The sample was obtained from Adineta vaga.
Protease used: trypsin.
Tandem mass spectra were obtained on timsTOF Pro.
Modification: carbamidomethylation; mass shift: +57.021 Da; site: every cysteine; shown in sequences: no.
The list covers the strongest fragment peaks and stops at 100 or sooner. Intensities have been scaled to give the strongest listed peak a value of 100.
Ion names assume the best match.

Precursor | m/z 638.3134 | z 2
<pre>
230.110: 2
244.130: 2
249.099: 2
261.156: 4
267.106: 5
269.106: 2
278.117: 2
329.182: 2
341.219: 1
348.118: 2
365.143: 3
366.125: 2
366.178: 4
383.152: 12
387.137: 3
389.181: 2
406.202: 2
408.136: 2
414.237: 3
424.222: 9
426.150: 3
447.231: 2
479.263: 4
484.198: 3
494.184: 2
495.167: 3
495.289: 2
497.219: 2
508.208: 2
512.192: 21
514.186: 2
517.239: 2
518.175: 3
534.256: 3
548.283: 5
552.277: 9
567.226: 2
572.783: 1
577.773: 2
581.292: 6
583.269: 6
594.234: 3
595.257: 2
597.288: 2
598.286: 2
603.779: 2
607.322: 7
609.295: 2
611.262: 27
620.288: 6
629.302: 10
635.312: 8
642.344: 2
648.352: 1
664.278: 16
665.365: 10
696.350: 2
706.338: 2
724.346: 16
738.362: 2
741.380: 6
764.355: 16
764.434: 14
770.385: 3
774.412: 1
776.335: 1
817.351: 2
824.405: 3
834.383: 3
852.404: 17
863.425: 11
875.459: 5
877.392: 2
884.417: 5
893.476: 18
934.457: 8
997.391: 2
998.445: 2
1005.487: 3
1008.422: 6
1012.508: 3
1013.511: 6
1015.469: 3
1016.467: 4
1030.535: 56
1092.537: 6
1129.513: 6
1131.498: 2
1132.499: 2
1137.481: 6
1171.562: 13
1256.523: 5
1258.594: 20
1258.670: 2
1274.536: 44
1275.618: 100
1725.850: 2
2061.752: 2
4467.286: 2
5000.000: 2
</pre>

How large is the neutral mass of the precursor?
First m/z − 1.00728, then × 2: 1274.612 Da.

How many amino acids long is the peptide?
The peptide has 10 residues.

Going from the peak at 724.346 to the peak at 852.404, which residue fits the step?
Here the gap is 128.058, a match for glutamine (Q) with its residue mass of 128.059.

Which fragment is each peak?
261.156 y_2, 424.222 y_3, 552.277 y_4, 665.365 y_5, 764.434 y_6, 893.476 y_7, 1030.535 y_8, 581.292 y_9^2+, 383.152 b_3, 512.192 b_4, 611.262 b_5, 724.346 b_6, 852.404 b_7, 1015.469 b_8, 1129.513 b_9, 244.130 y_2-NH3, 875.459 y_7-H2O, 1013.511 y_8-NH3, 572.783 y_9-NH3^2+, 365.143 b_3-H2O, 366.125 b_3-NH3, 494.184 b_4-H2O, 495.167 b_4-NH3, 594.234 b_5-NH3, 706.338 b_6-H2O, 998.445 b_8-NH3, 484.198 a_4, 583.269 a_5, 696.350 a_6, 824.405 a_7, 629.302 prec-H2O^2+, 1275.618 prec, 269.106 internal-MH, 341.219 internal-VLQ, 366.178 internal-HEV, 479.263 internal-HEVL, 497.219 internal-MHEV

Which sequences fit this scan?
NMHEVLQYNK
Conf.: 99%

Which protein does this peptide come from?
Ubiquitin carboxyl-terminal hydrolase (EDS130_LOCUS7175, A0A815RV18, Adineta ricciae), residues 487 to 496; the same sequence is also encoded elsewhere (other genes: 7).

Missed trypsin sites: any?
None.